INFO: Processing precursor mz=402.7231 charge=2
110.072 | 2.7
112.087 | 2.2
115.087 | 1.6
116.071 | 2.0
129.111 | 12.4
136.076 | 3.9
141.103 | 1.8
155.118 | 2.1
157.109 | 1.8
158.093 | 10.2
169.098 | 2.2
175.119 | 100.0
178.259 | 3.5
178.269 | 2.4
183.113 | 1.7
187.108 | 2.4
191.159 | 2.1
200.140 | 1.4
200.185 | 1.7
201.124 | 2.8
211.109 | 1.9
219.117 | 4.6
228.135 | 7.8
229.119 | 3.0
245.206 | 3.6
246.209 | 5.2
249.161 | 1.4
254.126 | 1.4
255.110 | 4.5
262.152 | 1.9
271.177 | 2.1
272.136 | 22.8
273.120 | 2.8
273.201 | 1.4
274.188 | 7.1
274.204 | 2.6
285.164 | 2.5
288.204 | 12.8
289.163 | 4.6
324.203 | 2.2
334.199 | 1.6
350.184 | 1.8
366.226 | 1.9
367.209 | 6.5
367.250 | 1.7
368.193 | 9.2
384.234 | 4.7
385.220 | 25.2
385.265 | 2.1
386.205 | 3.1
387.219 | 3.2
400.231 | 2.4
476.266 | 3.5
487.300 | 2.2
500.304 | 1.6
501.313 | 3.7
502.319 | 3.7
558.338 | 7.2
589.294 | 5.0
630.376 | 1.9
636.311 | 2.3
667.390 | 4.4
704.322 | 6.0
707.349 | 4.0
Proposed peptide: M[+15.9949]VAQALR, probability 95%
PTMs: oxidation on M1
Formula: C33H61N11O10S
Error: -0.9 ppm
Share of listed intensity explained: 40%
Protein match: Carbamoyl phosphate synthase large chain (carB, Q2K603)
Neutral mass: 803.432 Da
Residues whose order the peaks leave open: M1-V2, Q4-A5
Fragment assignments:
imm(R-NH3) 112.09
y1-H2O 157.11
y1-NH3 158.09
y1 175.12
b2-CH4SO 183.11
a2 219.12
y2-NH3 271.18
y2 288.20
y4 487.30
y5 558.34

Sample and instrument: Taxonomy: Rhizobium etli CFN 42. Sample details: strain: CFN42; material: free-living cells; setting: free-living culture; time: 6 h growth; medium: minimal medium with ammonium chloride and succinate. Digestion protease: trypsin. Precursors were fragmented using HCD; instrument: LTQ.